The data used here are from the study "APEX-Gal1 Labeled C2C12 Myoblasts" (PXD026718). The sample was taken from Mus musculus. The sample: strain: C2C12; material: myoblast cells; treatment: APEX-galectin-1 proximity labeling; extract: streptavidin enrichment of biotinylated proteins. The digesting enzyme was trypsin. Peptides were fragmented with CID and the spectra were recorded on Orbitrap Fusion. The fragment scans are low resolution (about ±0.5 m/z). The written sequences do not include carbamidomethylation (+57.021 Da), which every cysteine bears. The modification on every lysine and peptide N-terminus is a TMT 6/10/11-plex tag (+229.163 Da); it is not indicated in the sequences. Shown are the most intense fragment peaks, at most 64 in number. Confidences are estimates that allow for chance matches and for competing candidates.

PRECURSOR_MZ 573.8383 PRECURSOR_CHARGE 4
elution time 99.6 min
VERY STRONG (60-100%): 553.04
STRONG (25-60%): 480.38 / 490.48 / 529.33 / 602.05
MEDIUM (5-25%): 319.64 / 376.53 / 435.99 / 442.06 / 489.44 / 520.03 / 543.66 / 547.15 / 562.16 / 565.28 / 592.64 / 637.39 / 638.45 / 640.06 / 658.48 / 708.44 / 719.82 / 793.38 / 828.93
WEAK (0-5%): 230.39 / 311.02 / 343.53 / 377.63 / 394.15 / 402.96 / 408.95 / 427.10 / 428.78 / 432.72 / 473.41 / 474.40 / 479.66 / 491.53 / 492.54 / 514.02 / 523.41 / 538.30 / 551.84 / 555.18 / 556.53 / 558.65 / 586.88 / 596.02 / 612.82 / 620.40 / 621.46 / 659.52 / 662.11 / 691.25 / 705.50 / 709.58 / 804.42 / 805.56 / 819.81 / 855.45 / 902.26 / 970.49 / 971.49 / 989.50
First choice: KPISTHTVDFAFNK (confident, 99%)
Elemental formula: C98[13C]12H173N22[15N]3O27
Share of listed intensity explained: 66%
Bond coverage: 6 of 13
Source protein: Integrin beta-5 (Itgb5, O70309)
Residues: 776-789
Observed mass: 2291.324 Da
Stretches of unproven order: K1-V8
Assignments: 376.53 [y1] | 490.48 [y2] | 637.39 [y3] | 708.44 [y4] | 855.45 [y5] | 970.49 [y6] | 662.11 [b8++] | 480.38 [b9+++] | 529.33 [b10+++] | 828.93 [b11++] | 553.04 [b11+++] | 602.05 [b12+++] | 640.06 [b13+++] | 473.41 [y2-NH3] | 620.40 [y3-NH3] | 377.63 [y1 13C] | 491.53 [y2 13C] | 621.46 [y3-NH3 13C] | 638.45 [y3 13C] | 709.58 [y4 13C] | 971.49 [y6 13C]